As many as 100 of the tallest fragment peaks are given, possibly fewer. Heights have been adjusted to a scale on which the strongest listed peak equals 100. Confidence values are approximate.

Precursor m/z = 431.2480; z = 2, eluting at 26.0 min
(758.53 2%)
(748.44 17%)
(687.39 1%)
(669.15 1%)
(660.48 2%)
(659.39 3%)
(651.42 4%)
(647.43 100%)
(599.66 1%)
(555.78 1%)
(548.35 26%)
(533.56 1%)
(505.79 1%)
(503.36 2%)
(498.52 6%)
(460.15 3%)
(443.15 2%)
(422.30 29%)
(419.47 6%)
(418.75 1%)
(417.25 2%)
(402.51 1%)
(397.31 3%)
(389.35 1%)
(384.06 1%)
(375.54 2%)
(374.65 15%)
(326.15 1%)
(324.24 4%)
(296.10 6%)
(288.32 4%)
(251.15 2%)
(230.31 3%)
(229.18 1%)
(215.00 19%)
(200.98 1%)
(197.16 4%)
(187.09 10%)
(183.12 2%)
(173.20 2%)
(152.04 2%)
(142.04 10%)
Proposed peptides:
#1 ITVEMLR: 0.99
Calculated monoisotopic mass: 860.4790 Da | Intensity explained: 80% | Bonds covered: 5 of 6 | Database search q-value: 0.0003 | Protein match: DNA gyrase subunit A (gyrA, A0ABY6HED1) | Position in protein: 132-138 | Neutral mass: 860.481 Da | Order not shown by the fragments: L6-R7
Labelled peaks:
m/z 647.43: y5
m/z 422.30: parent-H2O^2
m/z 548.35: y4
m/z 215.00: b2
m/z 748.44: y6
m/z 374.65: y6^2
m/z 187.09: a2
m/z 419.47: y3
m/z 296.10: b3-H2O
m/z 288.32: y2
m/z 324.24: y5^2
m/z 197.16: b2-H2O
m/z 659.39: a6
m/z 443.15: b4

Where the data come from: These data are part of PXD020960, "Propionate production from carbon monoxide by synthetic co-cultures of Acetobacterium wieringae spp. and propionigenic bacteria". Species listed for the study: Acetobacterium wieringae and Anaerotignum neopropionicum DSM 3847. The sample: strain: Acetobacterium wieringae strain JM + Anaerotignum neopropionicum DSM 3847; material: cell pellet; treatment: carbon monoxide with 20 mM acetate; medium: basal medium with 1 mM formate, 0.1 g/L yeast extract, 20 mM acetate, CO/N2/CO2 (50:30:20) headspace; time: day 4; extract: SDS lysate, in-gel trypsin digest; fraction: gel slice 1. Peptides were produced with trypsin as the protease. Acquired on LTQ Orbitrap with CID. Expect fragment mass errors of up to 0.5 m/z.